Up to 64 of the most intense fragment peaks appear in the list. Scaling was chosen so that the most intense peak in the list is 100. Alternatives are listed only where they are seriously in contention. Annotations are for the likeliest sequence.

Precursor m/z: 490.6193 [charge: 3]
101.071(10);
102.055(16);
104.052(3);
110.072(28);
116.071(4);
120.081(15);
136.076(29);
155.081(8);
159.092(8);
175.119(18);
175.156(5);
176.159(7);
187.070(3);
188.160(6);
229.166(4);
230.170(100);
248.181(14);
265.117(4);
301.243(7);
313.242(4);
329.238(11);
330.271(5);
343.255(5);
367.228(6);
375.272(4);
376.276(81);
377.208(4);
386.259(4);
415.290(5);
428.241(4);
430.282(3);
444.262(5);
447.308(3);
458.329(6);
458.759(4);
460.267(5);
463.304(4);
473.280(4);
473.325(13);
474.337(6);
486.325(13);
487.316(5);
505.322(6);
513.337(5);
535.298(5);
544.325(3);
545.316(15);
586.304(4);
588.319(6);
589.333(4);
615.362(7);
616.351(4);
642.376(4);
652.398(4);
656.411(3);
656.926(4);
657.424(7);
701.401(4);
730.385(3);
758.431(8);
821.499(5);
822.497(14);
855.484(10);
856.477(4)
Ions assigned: 175.119 (y1 +R), 460.267 (y3 +VW), 588.319 (y4 +Q), 701.401 (y5 +L), 758.431 (y6 +G), 855.484 (y7 +P), 428.241 (y7++), 486.325 (b3 +AGK[+229.1629]), 615.362 (b4 +E), 101.071 (a2), 458.329 (a3), 102.055 (imm. E), 159.092 (imm. W), 230.170 (intact tag)
Assignment: AGK[+229.1629]EPGLQVWR
Confidence in the match: secure, 99%
Runners-up: none
Modified residues: a TMT 6/10/11-plex tag on K3 | Chemical formula: C64[13C]4H109N18[15N]O17 | Mass error: +0.5 ppm | Share of listed intensity explained: 34% | Protein: Gelsolin (GSN, A0A8I3P0N3) | Location: 151-161

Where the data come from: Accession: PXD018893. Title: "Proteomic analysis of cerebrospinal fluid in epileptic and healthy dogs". Sampled organism(s): Canis lupus familiaris. The sample: material: cerebrospinal fluid. enzyme=trypsin. The instrument was Q Exactive Plus.